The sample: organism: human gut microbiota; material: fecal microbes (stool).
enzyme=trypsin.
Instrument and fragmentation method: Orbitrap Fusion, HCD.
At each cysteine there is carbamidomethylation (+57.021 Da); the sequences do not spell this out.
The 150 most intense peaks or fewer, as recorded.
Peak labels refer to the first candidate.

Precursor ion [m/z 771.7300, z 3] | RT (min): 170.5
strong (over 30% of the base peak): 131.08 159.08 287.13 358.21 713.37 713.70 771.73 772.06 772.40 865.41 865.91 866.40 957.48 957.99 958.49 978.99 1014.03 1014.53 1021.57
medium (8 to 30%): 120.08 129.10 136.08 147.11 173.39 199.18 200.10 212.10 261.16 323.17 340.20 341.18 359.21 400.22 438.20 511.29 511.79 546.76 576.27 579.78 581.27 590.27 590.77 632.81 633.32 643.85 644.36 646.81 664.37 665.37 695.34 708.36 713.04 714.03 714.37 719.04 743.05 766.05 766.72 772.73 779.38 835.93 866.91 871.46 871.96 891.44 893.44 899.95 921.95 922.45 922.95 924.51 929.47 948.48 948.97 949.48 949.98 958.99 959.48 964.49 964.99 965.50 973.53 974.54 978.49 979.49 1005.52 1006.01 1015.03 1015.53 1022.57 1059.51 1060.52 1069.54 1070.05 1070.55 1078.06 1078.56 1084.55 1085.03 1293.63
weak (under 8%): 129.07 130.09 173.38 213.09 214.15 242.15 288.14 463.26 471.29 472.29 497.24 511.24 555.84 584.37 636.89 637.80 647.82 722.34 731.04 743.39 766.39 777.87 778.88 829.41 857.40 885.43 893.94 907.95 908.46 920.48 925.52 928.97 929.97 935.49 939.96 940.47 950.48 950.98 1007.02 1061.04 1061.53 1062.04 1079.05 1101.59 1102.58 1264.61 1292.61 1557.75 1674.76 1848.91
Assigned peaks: nothing assigned
Shortlist: not identified
Observed mass: 2312.168 Da